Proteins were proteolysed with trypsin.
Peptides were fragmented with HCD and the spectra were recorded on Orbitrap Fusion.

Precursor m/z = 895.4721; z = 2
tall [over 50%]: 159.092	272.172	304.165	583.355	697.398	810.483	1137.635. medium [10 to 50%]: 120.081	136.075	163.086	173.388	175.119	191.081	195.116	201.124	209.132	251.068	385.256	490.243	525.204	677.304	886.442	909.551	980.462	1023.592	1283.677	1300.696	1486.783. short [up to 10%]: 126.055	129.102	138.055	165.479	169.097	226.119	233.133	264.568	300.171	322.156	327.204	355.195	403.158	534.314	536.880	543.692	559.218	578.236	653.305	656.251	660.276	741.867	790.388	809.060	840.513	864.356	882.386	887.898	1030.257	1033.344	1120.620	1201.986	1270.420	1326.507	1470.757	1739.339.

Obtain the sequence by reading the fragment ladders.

The neutral mass is 1788.930 Da for the 2+ precursor at m/z 895.4721.

y series, reading in from the C-terminus, initial value water plus a proton (19.018):
y1 175.119: +156.101 = R
y2 272.172: +97.053 = P
y3 385.256: +113.084 = L/I
y5 583.355: +198.099 = tentatively P + T, order unknown
y6 697.398: +114.043 = N
y7 810.483: +113.085 = L/I
y8 909.551: +99.068 = V
y9 1023.592: +114.041 = N
y10 1137.635: +114.043 = N
y11 1300.696: +163.061 = Y
y12 1486.783: +186.087 = W
Difference between MH+ and the last y ion: 303.15 = tentatively F + R, or M(+15.99) + R, order unknown

From a start of one proton (1.007), the b ions read from the N-terminal end:
b1 191.081: +190.074 = F with the terminal +43.01
b2 304.165: +113.084 = L/I
b3 490.243: +186.078 = W
b4 653.305: +163.062 = Y
b 980.462: +327.157 = a gap of unknown composition

From these steps alone: [Carbamyl]-FLWYNNVLN[gap 198.099]LPR. Mass does not tell L from I, so L stands for either.

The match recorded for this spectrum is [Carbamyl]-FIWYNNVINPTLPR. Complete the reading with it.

- PT: calculated 198.100, observed 198.099
Its calculated mass is 1788.931 Da, and the precursor gives 1788.930.

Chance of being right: 0.90
Assignments: immonium F 120.081; immonium Y 136.075; immonium W 159.092; a1 163.086; y1 175.119; b1 191.081; y2 272.172; int. IW 300.171; b2 304.165; int. NVI 327.204; y3 385.256; b3 490.243; int. WYNN 578.236; y5 583.355; b4 653.305; y6 697.398; y7 810.483; y8 909.551; b7 980.462; y9 1023.592; y10 1137.635; y11-NH3 1283.677; y11 1300.696; y12 1486.783